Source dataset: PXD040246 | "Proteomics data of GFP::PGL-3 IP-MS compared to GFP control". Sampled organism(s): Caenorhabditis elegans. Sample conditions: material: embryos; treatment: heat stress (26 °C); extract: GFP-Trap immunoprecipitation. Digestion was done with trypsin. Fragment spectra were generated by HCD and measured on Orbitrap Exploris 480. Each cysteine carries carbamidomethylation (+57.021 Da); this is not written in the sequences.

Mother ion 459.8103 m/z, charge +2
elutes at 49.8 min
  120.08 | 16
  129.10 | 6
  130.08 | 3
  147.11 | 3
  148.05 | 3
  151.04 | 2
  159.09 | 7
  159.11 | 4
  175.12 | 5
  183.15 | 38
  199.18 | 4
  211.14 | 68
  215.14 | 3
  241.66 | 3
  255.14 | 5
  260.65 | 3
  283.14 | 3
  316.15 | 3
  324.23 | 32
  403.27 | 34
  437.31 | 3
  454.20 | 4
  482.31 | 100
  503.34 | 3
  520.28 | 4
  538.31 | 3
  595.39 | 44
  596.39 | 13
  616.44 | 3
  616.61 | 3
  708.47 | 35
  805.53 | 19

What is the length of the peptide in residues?
Length: 8 residues.

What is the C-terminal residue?
The residue is arginine (R).

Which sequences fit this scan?
IPIIPLPR [confident, 99%]

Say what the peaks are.
175.12 y_1, 482.31 y_4, 241.66 y_4²⁺, 595.39 y_5, 708.47 y_6, 805.53 y_7, 403.27 y_7²⁺, 211.14 b_2, 324.23 b_3, 437.31 b_4, 255.14 y_2-NH3, 183.15 a_2

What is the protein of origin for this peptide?
Ground-like domain-containing protein (grl-15, Q9XW83), residues 53 to 60.